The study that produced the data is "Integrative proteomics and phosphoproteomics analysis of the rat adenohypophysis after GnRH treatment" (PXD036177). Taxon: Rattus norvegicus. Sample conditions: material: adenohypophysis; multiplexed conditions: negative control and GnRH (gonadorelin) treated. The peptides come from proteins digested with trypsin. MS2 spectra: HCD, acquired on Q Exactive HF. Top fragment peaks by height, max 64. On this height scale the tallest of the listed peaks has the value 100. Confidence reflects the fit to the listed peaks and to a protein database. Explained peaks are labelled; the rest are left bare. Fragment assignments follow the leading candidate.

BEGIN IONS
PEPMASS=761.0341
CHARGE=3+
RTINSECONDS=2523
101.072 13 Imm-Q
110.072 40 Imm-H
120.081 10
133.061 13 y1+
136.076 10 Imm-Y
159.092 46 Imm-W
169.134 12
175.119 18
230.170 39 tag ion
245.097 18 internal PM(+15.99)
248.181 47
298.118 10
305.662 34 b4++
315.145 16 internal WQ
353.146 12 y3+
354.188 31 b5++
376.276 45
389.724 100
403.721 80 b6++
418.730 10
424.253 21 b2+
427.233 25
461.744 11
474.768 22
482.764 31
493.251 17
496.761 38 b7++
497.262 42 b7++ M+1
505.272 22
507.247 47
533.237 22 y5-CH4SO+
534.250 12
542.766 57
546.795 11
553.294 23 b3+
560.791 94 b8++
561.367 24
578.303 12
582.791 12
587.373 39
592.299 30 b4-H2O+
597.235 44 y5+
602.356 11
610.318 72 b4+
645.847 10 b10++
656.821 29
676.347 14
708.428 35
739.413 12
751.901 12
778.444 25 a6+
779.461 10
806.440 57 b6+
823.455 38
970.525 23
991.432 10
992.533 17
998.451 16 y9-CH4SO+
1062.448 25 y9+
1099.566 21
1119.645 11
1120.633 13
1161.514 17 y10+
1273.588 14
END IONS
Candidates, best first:
1. (+229.16)-GHEGPVWQVAWAHPM(+15.99)YGN [fairly high]
2. (+229.16)-GHEGPVWQVAWAHP(+15.99)MYGN [very low]
Mods: a TMT 6/10/11-plex tag on the N-terminus and oxidation on M15; Elemental formula: C102[13C]4H146N27[15N]O27S; Theoretical neutral mass: 2280.0737 Da; Error: +2.9 ppm; Bonds covered: 12 of 17; Specificity: one end was not made by the enzyme